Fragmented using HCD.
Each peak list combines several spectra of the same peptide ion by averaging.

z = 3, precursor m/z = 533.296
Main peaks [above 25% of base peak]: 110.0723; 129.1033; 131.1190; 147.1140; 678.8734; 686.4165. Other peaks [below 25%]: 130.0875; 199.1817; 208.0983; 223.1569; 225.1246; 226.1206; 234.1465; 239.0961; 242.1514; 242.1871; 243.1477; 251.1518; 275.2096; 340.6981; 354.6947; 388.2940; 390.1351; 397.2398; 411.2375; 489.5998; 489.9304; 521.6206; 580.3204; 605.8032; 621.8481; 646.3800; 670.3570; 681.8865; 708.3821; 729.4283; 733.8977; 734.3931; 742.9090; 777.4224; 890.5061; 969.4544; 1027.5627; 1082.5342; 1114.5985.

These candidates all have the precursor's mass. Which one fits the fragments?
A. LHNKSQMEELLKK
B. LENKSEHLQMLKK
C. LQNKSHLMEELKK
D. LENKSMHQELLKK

Candidate C, LQNKSHLMEELKK. Match counts for b and y ions: 10 for A, 6 for B, 16 for C and 6 for D.

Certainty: near certain, 99%
Fragment ions:
- 147.1140: y1
- 275.2096: y2
- 388.2940: y3
- 646.3800: y5
- 777.4224: y6
- 890.5061: y7
- 1027.5627: y8
- 1114.5985: y9
- 621.8481: y10(2+)
- 678.8734: y11(2+)
- 742.9090: y12(2+)
- 242.1514: b2
- 708.3821: b6
- 354.6947: b6(2+)
- 411.2375: b7(2+)
- 605.8032: b10(2+)
- 129.1033: y1-H2O
- 130.0875: y1-NH3
- 670.3570: y11-NH3(2+)
- 733.8977: y12-H2O(2+)
- 734.3931: y12-NH3(2+)
- 225.1246: b2-NH3
- 223.1569: internal HL-CO
- 242.1871: internal LK
- 243.1477: internal NK
- 251.1518: internal HL
- 390.1351: internal MEE
- 110.0723: H immonium